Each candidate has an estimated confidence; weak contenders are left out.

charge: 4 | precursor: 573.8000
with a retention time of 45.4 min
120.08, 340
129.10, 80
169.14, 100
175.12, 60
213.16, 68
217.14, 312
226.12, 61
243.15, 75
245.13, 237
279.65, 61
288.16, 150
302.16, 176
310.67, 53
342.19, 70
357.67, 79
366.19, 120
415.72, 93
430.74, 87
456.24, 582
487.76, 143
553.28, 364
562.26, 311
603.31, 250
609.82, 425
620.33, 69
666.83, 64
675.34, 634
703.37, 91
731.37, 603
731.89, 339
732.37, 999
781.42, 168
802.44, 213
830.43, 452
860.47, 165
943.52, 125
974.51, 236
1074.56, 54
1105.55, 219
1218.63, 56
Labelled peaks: [(175.12, "y(1)"), (562.26, "y(5)"), (675.34, "y(6)"), (732.37, "y(7)"), (860.47, "y(8)"), (430.74, "y(8) 2+"), (974.51, "y(9)"), (487.76, "y(9) 2+"), (1105.55, "y(10)"), (553.28, "y(10) 2+"), (1218.63, "y(11)"), (609.82, "y(11) 2+"), (731.89, "y(13) 2+"), (781.42, "y(14) 2+"), (342.19, "b(3)"), (456.24, "b(4)"), (603.31, "b(5)"), (302.16, "b(5) 2+"), (731.37, "b(6)"), (366.19, "b(6) 2+"), (830.43, "b(7)"), (415.72, "b(7) 2+"), (943.52, "b(8)"), (1074.56, "b(9)"), (666.83, "y(12)-NH3 2+"), (357.67, "b(6)-NH3 2+"), (703.37, "a(6)"), (802.44, "a(7)"), (213.16, "int VL"), (217.14, "int LM-CO"), (243.15, "int NK"), (245.13, "int LM"), (120.08, "Imm-F")]
Leading candidate: RGQNFQVLMIMNKGLGSNER (firm, 99%)
Monoisotopic mass: 2291.1627 Da
Mass error: +3.6 ppm
Explained intensity: 93%
Bonds covered: 14 of 19
Observed mass: 2291.171 Da
Residues the ladder does not order: R1-Q3, G16-E19

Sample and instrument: The sample derives from Homo sapiens. For digestion, trypsin was used. The fragments were produced by HCD.